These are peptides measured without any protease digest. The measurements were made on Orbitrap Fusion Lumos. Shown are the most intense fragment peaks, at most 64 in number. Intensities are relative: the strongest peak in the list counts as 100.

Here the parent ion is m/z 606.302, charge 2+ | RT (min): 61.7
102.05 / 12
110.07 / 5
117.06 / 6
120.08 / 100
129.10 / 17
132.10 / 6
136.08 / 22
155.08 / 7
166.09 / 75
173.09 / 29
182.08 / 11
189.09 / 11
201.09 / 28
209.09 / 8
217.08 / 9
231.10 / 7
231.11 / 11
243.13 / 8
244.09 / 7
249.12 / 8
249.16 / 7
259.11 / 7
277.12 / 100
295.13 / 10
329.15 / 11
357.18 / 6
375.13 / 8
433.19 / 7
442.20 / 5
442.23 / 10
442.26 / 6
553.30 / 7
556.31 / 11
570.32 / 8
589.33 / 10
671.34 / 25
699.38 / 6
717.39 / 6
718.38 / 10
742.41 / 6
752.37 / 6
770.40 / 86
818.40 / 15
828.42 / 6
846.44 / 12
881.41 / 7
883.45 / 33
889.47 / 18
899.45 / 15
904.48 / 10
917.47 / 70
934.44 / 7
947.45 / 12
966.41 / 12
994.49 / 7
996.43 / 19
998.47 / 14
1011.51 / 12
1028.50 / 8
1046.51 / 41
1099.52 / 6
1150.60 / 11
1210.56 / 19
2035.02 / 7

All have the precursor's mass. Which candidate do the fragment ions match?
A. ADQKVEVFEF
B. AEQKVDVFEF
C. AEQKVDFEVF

(B)
Matching b and y ions: 7 for A, 13 for B and 11 for C.

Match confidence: 99%
Fragment ions:
  166.09 y1
  295.13 y2
  442.20 y3
  883.45 y7
  442.23 y7(2+)
  1011.51 y8
  201.09 b2
  329.15 b3
  556.31 b5
  671.34 b6
  770.40 b7
  917.47 b8
  1046.51 b9
  277.12 y2-18
  994.49 y8-17
  1028.50 b9-18
  173.09 a2
  742.41 a7
  889.47 a8
  442.26 int KVDV
  102.05 imm. E
  120.08 imm. F